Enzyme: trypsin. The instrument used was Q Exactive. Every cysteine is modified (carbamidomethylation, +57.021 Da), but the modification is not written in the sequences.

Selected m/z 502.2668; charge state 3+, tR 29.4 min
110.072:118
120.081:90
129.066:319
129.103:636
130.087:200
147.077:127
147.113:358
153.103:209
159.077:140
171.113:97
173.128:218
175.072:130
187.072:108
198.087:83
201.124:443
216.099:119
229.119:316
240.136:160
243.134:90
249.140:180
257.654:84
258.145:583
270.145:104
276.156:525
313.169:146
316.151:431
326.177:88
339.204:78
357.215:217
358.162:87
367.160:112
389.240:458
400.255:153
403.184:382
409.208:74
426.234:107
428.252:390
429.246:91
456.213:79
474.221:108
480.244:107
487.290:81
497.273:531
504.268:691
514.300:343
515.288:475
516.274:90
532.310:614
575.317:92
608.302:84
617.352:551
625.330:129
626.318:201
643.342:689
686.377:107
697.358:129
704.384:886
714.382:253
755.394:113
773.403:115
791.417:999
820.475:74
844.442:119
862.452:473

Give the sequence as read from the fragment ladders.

From precursor m/z 502.2668 and charge 3+, the neutral mass comes to 1503.779 Da.

Take water plus a proton (19.018) as the start and read the y series from the C-terminus:
y1 147.113: +128.095 = K
y2 276.156: +129.043 = E
y3 389.240: +113.084 = L/I
y4 504.268: +115.028 = D
y5 617.352: +113.084 = L/I
y6 704.384: +87.032 = S
y7 791.417: +87.033 = S
y8 862.452: +71.035 = A
MH+ minus the last y ion: 642.33 = a gap (residues unknown)

b ladder, starting at 1.007 for a proton, read from the N-terminus:
b 357.215: +356.208 = a gap (residues unknown)
b 428.252: +71.037 = A
b 515.288: +87.036 = S
b 643.342: +128.054 = Q
b 714.382: +71.040 = A

Putting the steps together: (356.208 Da)ASQASSLDLEK. This is not a full sequence. Each L may be isoleucine.

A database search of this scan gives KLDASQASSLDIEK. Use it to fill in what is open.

- KLD: calculated 356.206, observed 356.208
Its calculated mass is 1503.778 Da, and the precursor gives 1503.779.

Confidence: very strong, 99%
Labelled peaks:
y1-H2O+ 129.10
y1-NH3+ 130.09
internal-SS-CO 147.08
y1+ 147.11
internal-AS 159.08
internal-SL-CO 173.13
internal-SS 175.07
internal-DA 187.07
internal-SQ-H2O 198.09
internal-SL 201.12
internal-SQ 216.10
internal-LD 229.12
internal-IE 243.13
b5-H2O++ 249.14
b5++ 258.15
y2+ 276.16
b6-H2O++ 313.17
internal-SLD 316.15
b3-H2O+ 339.20
b3+ 357.22
internal-DIE 358.16
y3+ 389.24
a4+ 400.26
internal-SSLD 403.18
b4+ 428.25
a5+ 487.29
b5-H2O+ 497.27
y4+ 504.27
b5+ 515.29
y5+ 617.35
b6-H2O+ 625.33
b6-NH3+ 626.32
b6+ 643.34
y6-H2O+ 686.38
b7-NH3+ 697.36
y6+ 704.38
b7+ 714.38
y7-H2O+ 773.40
y7+ 791.42
y8-H2O+ 844.44
y8+ 862.45